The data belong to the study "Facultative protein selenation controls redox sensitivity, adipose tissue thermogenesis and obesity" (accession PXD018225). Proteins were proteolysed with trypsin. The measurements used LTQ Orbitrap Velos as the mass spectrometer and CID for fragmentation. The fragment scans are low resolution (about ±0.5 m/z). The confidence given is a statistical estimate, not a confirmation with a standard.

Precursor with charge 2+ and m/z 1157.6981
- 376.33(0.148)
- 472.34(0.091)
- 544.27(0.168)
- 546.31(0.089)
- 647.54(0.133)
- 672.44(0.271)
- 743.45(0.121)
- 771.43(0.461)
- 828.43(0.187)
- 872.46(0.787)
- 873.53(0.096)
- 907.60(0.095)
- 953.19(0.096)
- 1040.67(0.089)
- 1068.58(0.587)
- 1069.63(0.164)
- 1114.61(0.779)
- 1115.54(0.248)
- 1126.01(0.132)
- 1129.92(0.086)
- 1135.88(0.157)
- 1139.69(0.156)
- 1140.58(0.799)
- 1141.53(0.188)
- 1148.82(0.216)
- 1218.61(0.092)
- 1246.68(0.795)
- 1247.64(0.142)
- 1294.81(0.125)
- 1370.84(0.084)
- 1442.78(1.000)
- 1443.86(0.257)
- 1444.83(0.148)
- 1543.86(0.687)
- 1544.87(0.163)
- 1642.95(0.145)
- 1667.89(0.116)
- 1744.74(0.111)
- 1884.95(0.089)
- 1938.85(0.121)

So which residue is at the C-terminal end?
Lysine, symbol K.

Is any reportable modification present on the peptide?
Yes. What should be reported: a TMT 6/10/11-plex tag on the N-terminus and a TMT 6/10/11-plex tag on K17.

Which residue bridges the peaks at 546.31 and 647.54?
The peaks are 101.23 apart, matching threonine (T) with residue mass 101.05.

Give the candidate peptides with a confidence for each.
(tmt)-TVNQVTPVPELFLTAVK(tmt), 99%

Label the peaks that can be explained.
y1 376.33; b3 544.27; y3 546.31; y4 647.54; b4 672.44; a5 or y5-NH3 743.45; b5 771.43; b6 872.46; b6 M+1 873.53; y6 907.60; b8 1068.58; b8 M+1 1069.63; prec-H2O++ 1148.82; y9 1246.68; y9 M+1 1247.64; b10 1294.81; y11 1442.78; y11 M+1 1443.86; y12 1543.86; y12 M+1 1544.87; y13 1642.95; b13 1667.89; y15 1884.95